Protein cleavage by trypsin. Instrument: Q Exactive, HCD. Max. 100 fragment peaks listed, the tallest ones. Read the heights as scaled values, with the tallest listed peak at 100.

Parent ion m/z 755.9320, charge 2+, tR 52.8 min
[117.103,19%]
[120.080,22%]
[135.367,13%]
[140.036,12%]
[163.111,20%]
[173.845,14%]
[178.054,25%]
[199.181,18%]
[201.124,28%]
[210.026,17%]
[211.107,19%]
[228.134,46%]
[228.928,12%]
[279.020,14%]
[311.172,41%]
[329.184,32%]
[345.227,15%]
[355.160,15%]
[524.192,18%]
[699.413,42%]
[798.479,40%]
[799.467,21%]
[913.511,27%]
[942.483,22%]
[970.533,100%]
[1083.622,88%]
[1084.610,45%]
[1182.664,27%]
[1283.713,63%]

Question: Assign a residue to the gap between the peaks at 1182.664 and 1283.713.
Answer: Gap of 101.049 observed, consistent with residue mass 101.048 for threonine (T).

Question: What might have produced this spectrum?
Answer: VQTVLGDVSPAVLGR 99%

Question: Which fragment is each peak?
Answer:
345.227  y3 +LGR
699.413  y7
798.479  y8 +V
913.511  y9 +D
970.533  y10 +G
1083.622  y11 +L
1182.664  y12 +V
1283.713  y13 +T
228.134  b2 +VQ
329.184  b3 +T
211.107  b2-NH3
311.172  b3-H2O
201.124  int. TV

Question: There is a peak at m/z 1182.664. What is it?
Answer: m/z 1182.664 is due to y12, that is, the last 12 residues (VLGDVSPAVLGR), charge 1+.

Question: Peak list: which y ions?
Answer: y3, y7, y8, y9, y10, y11, y12 and y13.

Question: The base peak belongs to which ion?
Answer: Peak m/z 970.533 -> y10: the last 10 residues (GDVSPAVLGR), charge 1+.